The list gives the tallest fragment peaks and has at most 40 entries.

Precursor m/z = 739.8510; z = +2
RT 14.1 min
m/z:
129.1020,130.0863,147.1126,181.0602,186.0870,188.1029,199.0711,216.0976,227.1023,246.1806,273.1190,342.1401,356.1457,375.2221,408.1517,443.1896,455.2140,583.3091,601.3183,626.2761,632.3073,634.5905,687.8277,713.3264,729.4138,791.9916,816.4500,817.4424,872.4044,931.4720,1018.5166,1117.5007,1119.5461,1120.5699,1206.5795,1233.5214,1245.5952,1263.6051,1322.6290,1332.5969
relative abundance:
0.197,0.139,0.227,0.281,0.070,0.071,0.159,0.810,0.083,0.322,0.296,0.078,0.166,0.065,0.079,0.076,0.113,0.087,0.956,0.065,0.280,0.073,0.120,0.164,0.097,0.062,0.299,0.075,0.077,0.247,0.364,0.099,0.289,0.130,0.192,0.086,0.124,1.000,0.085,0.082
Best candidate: SQGSTSDSKPEEVK
ID confidence: high
Modified residues: none
Chemical formula: C59H99N17O27
Calculated mass: 1477.6896 Da
Precursor error: -1.5 ppm
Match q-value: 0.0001
Fragment assignments:
mz,ion
129.1020,y(1)-H2O
130.0863,y(1)-NH3
147.1126,y(1)
186.0870,int QG
188.1029,a(2)
199.0711,b(2)-NH3
216.0976,b(2)
227.1023,int PE
246.1806,y(2)
273.1190,b(3)
342.1401,b(4)-H2O
356.1457,int PEE
375.2221,y(3)
443.1896,b(5)-H2O
455.2140,int PEEV
583.3091,y(5)-H2O
601.3183,y(5)
632.3073,y(12)++
687.8277,y(13)-NH3++
729.4138,y(6)
816.4500,y(7)
931.4720,y(8)
1119.5461,y(10)
1206.5795,y(11)
1233.5214,b(12)
1245.5952,y(12)-H2O
1263.6051,y(12)
1332.5969,b(13)

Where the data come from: Organism of origin: Marchantia polymorpha. Cleaved with trypsin. Fragmentation was carried out by HCD, with Orbitrap Exploris 480 as the instrument.